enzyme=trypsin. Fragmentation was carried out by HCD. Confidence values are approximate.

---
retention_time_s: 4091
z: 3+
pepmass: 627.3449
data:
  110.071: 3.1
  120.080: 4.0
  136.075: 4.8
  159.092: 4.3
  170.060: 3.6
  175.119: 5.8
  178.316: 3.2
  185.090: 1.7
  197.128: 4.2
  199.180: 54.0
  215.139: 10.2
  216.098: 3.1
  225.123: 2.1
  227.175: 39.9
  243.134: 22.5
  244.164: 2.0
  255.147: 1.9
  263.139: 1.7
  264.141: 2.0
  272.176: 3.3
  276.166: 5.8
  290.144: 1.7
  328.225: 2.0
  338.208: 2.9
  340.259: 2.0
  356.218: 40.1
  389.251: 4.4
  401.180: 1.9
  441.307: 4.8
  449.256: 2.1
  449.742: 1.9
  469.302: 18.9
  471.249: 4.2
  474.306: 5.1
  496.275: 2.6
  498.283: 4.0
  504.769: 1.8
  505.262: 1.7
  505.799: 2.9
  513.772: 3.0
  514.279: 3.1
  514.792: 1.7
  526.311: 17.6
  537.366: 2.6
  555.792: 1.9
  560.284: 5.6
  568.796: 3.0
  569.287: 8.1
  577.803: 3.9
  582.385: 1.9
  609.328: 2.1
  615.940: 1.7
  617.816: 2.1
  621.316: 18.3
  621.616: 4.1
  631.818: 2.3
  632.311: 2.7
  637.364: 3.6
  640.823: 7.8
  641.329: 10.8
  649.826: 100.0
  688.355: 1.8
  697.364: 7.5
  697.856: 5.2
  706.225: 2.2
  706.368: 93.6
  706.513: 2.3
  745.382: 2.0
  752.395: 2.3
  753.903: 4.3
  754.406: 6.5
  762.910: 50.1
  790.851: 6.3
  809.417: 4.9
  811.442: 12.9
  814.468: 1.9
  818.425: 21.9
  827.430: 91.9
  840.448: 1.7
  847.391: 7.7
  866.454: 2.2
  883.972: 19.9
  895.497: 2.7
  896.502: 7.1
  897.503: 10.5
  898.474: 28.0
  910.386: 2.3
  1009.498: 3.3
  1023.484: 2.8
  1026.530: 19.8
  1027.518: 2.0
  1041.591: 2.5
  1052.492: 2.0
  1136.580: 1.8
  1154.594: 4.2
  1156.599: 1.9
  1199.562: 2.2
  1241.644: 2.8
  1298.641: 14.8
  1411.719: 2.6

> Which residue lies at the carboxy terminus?
Residue: arginine (R).

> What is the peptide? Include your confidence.
ILEILGSQQSGLDHLTR (prob. 99%)

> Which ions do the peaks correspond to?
[(110.071, "imm. H"), (175.119, "y1"), (197.128, "internal LT-18"), (199.180, "a2"), (215.139, "internal LT"), (216.098, "internal SQ"), (225.123, "internal LE-18"), (227.175, "b2"), (243.134, "internal LE"), (255.147, "y4-17^2+"), (276.166, "y2"), (328.225, "a3"), (338.208, "b3-18"), (356.218, "b3"), (389.251, "y3"), (401.180, "internal GSQQ"), (441.307, "a4"), (449.742, "y8^2+"), (469.302, "b4"), (504.769, "y9-18^2+"), (505.262, "y9-17^2+"), (513.772, "y9^2+"), (514.279, "y9^2+ isotope"), (526.311, "y4"), (568.796, "y10-18^2+"), (569.287, "y10-17^2+"), (577.803, "y10^2+"), (582.385, "b5"), (621.316, "y11^2+"), (640.823, "y12-18^2+"), (641.329, "y5"), (649.826, "y12^2+"), (697.364, "y13-18^2+"), (697.856, "y13-17^2+"), (706.368, "y13^2+"), (753.903, "y14-18^2+"), (754.406, "y14-18^2+ isotope"), (762.910, "y14^2+"), (811.442, "y7"), (818.425, "y15-18^2+"), (827.430, "y15^2+"), (883.972, "y16^2+"), (898.474, "y8"), (1009.498, "y9-17"), (1026.530, "y9"), (1136.580, "y10-18"), (1154.594, "y10"), (1298.641, "y12"), (1411.719, "y13")]

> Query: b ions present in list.
b2, b3, b4 and b5.

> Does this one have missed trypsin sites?
No missed cleavages.

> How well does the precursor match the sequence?
Theoretical m/z 627.3461; mass error -1.8 ppm.